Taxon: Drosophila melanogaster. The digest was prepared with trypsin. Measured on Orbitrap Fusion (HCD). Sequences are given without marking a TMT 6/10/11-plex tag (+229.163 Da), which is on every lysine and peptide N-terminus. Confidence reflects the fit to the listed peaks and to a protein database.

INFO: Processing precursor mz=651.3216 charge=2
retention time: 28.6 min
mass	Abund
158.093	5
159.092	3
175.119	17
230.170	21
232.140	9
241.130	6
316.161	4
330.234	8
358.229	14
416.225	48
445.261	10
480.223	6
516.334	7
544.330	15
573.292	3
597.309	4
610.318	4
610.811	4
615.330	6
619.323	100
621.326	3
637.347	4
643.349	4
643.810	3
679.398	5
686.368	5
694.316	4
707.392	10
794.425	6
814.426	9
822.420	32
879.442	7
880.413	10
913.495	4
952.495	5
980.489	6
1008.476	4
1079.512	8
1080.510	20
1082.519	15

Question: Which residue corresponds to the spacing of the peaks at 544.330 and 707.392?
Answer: A difference of 163.062 is observed; it matches tyrosine (Y), residue mass 163.063.

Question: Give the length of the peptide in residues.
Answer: Number of residues: 9.

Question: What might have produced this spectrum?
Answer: QSVYDGTM[+15.9949]R (99%)

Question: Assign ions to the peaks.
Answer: 158.093 [y_1-NH3+], 175.119 [y_1+], 230.170 [cleaved tag], 330.234 [a_1+], 358.229 [b_1+], 416.225 [y_4-CH4SO+], 445.261 [b_2+], 480.223 [y_4+], 516.334 [a_3+], 544.330 [b_3+], 619.323 [parent-CH4SO++], 679.398 [a_4+], 694.316 [y_6-CH4SO+], 707.392 [b_4+], 794.425 [a_5+], 822.420 [b_5+], 879.442 [b_6+], 880.413 [y_8-CH4SO+], 952.495 [a_7+], 980.489 [b_7+]

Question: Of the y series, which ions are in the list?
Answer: y1 and y4.